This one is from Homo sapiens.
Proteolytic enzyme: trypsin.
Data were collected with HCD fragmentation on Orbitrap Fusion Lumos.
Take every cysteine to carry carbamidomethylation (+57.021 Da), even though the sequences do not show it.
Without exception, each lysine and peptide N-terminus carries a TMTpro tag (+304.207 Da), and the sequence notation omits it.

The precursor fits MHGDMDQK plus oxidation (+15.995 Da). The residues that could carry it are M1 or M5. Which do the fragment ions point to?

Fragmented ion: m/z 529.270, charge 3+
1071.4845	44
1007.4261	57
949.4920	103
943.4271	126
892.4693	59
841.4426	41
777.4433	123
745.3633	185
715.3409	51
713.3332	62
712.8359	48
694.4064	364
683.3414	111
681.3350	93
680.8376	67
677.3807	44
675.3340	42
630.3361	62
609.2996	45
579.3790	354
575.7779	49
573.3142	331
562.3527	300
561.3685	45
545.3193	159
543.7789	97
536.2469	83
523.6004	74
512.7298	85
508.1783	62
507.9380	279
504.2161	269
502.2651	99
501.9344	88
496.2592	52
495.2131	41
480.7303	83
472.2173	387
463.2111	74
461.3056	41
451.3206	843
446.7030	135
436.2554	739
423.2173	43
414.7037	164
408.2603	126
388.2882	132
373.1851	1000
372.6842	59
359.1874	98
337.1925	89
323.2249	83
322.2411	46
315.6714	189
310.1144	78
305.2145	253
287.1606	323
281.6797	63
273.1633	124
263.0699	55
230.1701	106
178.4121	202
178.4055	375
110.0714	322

It is on M5, making the peptide MHGDM(+15.99)DQK. The ion evidence from b(4)^2 at 373.1851, b(1) at 436.2554 and b(2) at 573.3142 matches a modified M5 and not a modification on M1.

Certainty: 99%
Interpreted peaks:
451.3206 y(1)
579.3790 y(2)
694.4064 y(3)
841.4426 y(4)
575.7779 y(7)^2
436.2554 b(1)
573.3142 b(2)
287.1606 b(2)^2
630.3361 b(3)
315.6714 b(3)^2
745.3633 b(4)
373.1851 b(4)^2
446.7030 b(5)^2
1007.4261 b(6)
504.2161 b(6)^2
561.3685 y(2)-H2O
562.3527 y(2)-NH3
281.6797 y(2)-NH3^2
677.3807 y(3)-NH3
777.4433 y(4)-CH4SO
892.4693 y(5)-CH4SO
949.4920 y(6)-CH4SO
543.7789 y(7)-CH4SO^2
943.4271 b(6)-CH4SO
495.2131 b(6)-H2O^2
1071.4845 b(7)-CH4SO
408.2603 a(1)
545.3193 a(2)
507.9380 p-CH4SO^3
523.6004 p-NH3^3
263.0699 int. DM(+15.99)
310.1144 int. HGD
110.0714 immonium H
305.2145 tag ion